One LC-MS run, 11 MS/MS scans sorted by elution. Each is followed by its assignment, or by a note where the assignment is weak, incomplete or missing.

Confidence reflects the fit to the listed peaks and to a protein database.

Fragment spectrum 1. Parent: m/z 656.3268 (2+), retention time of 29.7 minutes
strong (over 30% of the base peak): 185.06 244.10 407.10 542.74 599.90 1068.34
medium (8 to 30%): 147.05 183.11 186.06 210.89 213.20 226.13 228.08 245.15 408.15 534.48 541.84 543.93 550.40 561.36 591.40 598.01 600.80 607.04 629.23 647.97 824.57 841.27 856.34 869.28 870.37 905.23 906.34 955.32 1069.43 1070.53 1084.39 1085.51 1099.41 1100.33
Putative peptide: DDDVFIVTYPK (0.40); else EDDVFLVSYPK (0.15)
More than one sequence is compatible with the scan.
Matched peaks (top candidate):
mz,ion
147.05,y1
244.10,y2
407.10,y3
607.04,y5
905.23,b8
1068.34,b9
226.13,y2-H2O
1069.43,b9 M+1

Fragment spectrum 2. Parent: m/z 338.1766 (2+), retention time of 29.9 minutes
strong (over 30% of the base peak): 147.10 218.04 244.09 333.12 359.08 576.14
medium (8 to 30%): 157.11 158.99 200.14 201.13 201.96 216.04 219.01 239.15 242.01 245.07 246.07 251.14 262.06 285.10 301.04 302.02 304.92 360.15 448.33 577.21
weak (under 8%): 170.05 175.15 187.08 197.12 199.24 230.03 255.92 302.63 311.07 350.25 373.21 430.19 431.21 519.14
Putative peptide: VGADSAR (0.90)
Explained intensity: 27%; Order not fixed by the main ion series: none
Matched peaks:
mz,ion
175.15,y1
246.07,y2
333.12,y3
448.33,y4
519.14,y5
576.14,y6
157.11,b2
200.14,a3
577.21,y6 M+1

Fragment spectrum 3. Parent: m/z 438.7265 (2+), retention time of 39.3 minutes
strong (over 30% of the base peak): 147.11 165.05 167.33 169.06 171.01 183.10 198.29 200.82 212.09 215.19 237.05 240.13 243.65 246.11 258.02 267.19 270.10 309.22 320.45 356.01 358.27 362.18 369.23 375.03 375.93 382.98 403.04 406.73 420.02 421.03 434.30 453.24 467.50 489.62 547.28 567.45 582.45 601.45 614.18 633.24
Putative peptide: unassigned

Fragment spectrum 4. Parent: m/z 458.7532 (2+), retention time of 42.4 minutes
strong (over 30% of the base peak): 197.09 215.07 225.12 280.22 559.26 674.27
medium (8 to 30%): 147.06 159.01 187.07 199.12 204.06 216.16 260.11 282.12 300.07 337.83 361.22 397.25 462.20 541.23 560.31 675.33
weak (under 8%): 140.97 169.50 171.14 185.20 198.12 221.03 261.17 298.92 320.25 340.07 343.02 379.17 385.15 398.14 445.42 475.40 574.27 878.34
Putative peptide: EIDPTTIK (0.90)
Explained intensity: 58%; Order not fixed by the main ion series: E1-I2
Matched peaks:
mz,ion
147.06,y1
260.11,y2
361.22,y3
462.20,y4
559.26,y5
280.22,y5(2+)
674.27,y6
337.83,y6(2+)
541.23,y5-H2O
385.15,y7-H2O(2+)
225.12,b2-H2O
340.07,b3-H2O
215.07,a2
560.31,y5 M+1
675.33,y6 M+1

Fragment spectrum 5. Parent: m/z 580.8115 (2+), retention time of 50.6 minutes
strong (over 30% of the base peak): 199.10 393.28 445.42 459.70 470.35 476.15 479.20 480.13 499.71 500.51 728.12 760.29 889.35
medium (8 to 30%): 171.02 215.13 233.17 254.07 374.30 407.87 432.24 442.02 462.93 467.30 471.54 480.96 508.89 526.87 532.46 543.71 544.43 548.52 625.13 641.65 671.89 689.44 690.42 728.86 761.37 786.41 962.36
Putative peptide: TGLEARNFPR (0.55)
Matched peaks:
mz,ion
689.44,y5
760.29,y6
889.35,y7
254.07,b3-H2O or y2-H2O
445.42,y7(2+) or b8(2+)
761.37,y6 M+1

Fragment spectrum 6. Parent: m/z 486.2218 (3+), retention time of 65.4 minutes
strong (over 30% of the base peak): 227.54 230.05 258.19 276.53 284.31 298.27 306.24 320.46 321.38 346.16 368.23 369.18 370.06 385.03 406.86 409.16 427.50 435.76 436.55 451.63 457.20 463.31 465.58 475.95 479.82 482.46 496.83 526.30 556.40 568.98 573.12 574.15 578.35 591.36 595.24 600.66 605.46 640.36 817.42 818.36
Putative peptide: C[Carbamidomethyl]AHYIDGPHC[Carbamidomethyl]VK (0.40)
Matched peaks:
mz,ion
640.36,y5
406.86,y7(2+)
463.31,y8(2+)
817.42,b7
409.16,b7(2+)
526.30,b9(2+)
818.36,b7 M+1

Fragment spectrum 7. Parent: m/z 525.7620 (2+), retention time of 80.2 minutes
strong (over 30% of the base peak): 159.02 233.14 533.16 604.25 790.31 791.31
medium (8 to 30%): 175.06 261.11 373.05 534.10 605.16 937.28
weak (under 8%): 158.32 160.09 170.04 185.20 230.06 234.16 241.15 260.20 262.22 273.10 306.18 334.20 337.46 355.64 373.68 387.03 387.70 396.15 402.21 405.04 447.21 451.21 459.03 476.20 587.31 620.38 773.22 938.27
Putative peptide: no confident match

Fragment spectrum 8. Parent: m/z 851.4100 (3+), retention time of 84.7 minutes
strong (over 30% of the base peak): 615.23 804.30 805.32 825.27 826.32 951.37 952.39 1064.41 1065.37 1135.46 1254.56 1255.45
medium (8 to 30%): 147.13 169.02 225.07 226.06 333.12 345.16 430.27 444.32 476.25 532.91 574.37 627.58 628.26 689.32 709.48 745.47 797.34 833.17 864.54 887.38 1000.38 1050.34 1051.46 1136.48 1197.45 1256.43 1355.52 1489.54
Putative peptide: SHAGFDPLPAGFGYAIM[Oxidation]NDIQSVK picked at isotope +1 (0.90)
Explained intensity: 40%; Order not fixed by the main ion series: S1-H2, A3-D6, P7-L8, P9-G11, A15-N18, I20-Q21, S22-V23
Matched peaks:
mz,ion
147.13,y1
333.12,y3
574.37,y5
689.32,y6
345.16,y6(2+)
225.07,b2
615.23,b6
825.27,b8
1050.34,b11
1197.45,b12
1254.56,b13
627.58,b13(2+)
709.48,b14(2+)
797.34,a8
826.32,b8 M+1
1051.46,b11 M+1

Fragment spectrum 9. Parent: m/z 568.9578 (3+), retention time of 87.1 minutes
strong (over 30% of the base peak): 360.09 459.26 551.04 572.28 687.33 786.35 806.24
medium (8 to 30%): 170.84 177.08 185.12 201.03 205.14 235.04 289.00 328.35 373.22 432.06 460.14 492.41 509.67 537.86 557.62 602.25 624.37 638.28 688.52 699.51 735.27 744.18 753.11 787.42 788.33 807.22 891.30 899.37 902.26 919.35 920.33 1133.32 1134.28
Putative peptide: GFGTDEQAIVDIVANR (0.99)
Explained intensity: 63%; Order not fixed by the main ion series: G1-F2, G3-Q7, N15-R16
Matched peaks:
mz,ion
289.00,y2
360.09,y3
459.26,y4
572.28,y5
687.33,y6
786.35,y7
899.37,y8
205.14,b2
735.27,b7
806.24,b8
919.35,b9
509.67,b10(2+)
1133.32,b11
177.08,a2
688.52,y6 M+1
787.42,y7 M+1
807.22,b8 M+1
1134.28,b11 M+1

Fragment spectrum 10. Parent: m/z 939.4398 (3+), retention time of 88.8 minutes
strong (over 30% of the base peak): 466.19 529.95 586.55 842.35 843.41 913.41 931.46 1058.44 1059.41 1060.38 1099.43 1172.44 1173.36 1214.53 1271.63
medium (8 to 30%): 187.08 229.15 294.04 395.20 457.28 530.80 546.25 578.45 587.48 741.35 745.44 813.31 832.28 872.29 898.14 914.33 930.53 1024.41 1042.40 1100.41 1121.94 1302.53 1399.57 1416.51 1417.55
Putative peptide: [Acetyl]-ASGPNMM[Oxidation]APIC[Carbamidomethyl]LVENNNEQLSVNQK (0.35); else [Acetyl]-ASGPNM[Oxidation]MAPIC[Carbamidomethyl]LVENNNEQLSVNQK (0.10)
Too few site-determining ions to place the modification firmly.
Matched peaks (top candidate):
mz,ion
1059.41,y9
1416.51,y12
1121.94,b20(2+)
1214.53,b22(2+)
1271.63,b23(2+)
1042.40,y9-NH3
1399.57,y12-NH3
813.31,b15-H2O(2+)
1060.38,y9 M+1

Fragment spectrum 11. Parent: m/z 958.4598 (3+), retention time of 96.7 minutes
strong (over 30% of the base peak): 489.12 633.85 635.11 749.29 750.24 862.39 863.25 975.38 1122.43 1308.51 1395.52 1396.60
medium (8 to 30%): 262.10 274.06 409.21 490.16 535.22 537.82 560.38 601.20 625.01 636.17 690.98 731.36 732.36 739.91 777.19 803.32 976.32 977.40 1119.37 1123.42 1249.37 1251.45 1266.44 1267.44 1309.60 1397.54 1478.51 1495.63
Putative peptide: HQTPAVMPDPTGLYGGFPFPLEMENK (0.45)
Matched peaks:
mz,ion
1251.45,y10
1308.51,y11
535.22,b5
862.39,b8
489.12,b9(2+)
537.82,b10(2+)
803.32,b16-NH3(2+) or b16-H2O(2+)
863.25,b8 M+1
1309.60,y11 M+1

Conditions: The protease here was trypsin. Which instrument and fragmentation? Orbitrap Fusion and HCD. MS2 resolution: low (0.5 m/z tolerance).